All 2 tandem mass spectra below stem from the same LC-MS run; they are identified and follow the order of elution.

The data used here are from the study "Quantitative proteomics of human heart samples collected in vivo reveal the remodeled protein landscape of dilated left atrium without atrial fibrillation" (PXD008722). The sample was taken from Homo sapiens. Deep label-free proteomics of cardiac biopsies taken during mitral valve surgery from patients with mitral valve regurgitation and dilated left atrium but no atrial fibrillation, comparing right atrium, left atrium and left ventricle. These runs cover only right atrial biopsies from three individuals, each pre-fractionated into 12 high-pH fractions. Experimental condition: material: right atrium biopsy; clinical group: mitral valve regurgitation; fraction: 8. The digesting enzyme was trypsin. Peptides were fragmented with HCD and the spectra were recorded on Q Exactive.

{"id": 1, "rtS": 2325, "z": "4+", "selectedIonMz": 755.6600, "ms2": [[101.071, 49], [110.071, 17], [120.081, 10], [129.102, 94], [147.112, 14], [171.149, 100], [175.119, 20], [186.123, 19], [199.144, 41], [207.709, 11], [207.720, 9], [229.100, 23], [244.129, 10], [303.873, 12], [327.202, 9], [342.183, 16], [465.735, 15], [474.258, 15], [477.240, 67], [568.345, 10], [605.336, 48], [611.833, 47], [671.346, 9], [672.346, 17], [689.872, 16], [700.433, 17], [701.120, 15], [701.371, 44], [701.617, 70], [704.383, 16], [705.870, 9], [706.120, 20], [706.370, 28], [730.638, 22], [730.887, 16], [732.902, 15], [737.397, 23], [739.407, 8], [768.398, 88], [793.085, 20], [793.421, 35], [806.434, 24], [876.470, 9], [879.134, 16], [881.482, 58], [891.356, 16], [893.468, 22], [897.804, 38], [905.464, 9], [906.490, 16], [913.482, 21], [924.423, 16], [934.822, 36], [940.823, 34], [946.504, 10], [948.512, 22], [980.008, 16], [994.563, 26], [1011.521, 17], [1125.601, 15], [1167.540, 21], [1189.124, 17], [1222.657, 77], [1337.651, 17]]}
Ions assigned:
101.071: imm Q
110.071: imm H
120.081: imm F
171.149: a2
175.119: y1
186.123: int. GK
199.144: b2
229.100: int. PM
327.202: b3
342.183: int. PMI
477.240: y5
605.336: y6
611.833: y11++
704.383: y13++
732.902: y14++
768.398: y7
793.085: y22+++
793.421: y22+++ isotope
806.434: y15++
881.482: y8
897.804: y25+++
906.490: y17++
946.504: b9
980.008: y18++
994.563: y9
1125.601: y10
1189.124: y22++
1222.657: y11
Candidate: VVQGKEPAHLM[Oxidation]SLFGGKPMIIYKGGTSR at M+2
Estimated probability: 0.98
Not ruled out: none close

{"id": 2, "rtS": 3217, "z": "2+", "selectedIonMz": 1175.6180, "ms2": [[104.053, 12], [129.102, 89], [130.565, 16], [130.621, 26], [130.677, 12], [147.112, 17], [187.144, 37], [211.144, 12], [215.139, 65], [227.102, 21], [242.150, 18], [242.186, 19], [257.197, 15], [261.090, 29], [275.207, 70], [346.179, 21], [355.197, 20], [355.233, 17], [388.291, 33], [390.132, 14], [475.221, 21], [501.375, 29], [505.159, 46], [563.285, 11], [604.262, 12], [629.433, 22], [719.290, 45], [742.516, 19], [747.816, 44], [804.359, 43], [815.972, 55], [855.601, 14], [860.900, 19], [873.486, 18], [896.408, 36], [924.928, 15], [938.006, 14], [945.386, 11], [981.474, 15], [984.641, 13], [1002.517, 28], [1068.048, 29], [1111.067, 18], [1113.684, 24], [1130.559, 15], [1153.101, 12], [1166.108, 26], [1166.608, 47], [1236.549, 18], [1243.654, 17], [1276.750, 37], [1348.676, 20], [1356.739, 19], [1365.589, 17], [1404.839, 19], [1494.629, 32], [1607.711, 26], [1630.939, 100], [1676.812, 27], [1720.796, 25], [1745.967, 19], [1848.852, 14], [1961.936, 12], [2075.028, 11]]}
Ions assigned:
104.053: imm M
129.102: y1-H2O
147.112: y1
187.144: a2
215.139: b2
227.102: int. PE
242.150: int. LQ
242.186: int. IK
257.197: y2-H2O
261.090: int. ME
275.207: y2
346.179: b3
355.197: int. PEK
355.233: int. LLQ
388.291: y3
390.132: int. MEE
475.221: b4
501.375: y4
505.159: int. MEED
604.262: b5
629.433: y5
719.290: b6
742.516: y6
747.816: b12++
804.359: b13++
815.972: y13++
855.601: y7
860.900: b14++
873.486: y14++
924.928: b15++
938.006: y15++
945.386: b8
981.474: b16++
984.641: y8
1068.048: y17++
1113.684: y9
1166.108: parent-H2O++
1166.608: parent-NH3++
1236.549: b10
1276.750: y10
1365.589: b11
1404.839: y11
1494.629: b12
1607.711: b13
1630.939: y13
1720.796: b14
1745.967: y14
1848.852: b15
1961.936: b16
2075.028: b17
Candidate: TLMEEDPEKYEELLQLIKK at M+1
Estimated probability: 0.99
Not ruled out: none close